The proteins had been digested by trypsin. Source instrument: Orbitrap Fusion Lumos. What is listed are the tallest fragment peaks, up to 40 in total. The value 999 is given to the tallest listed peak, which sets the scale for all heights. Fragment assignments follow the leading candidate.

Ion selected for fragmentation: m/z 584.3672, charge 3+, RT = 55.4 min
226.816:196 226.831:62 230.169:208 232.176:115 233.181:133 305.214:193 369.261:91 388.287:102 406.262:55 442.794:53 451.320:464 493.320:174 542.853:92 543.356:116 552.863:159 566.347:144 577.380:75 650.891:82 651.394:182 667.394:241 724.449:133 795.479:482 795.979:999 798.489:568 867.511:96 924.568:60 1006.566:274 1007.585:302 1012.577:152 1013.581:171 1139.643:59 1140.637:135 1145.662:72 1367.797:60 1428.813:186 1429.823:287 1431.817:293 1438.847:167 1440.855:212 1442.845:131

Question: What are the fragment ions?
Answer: [(305.214, "cleaved tag"), (369.261, "b1²⁺"), (442.794, "b2²⁺"), (451.320, "y1"), (493.320, "b3²⁺"), (542.853, "b4²⁺"), (543.356, "b4²⁺ isotope"), (566.347, "y2"), (650.891, "b6²⁺"), (667.394, "y3"), (867.511, "y5")]

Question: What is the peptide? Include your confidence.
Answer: (tmtpro)-K(tmtpro)FTVTDK(tmtpro) (0.99)

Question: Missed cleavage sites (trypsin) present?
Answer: No cut occurred after K1, so the count is 1.

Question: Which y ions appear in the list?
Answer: y1, y2, y3 and y5.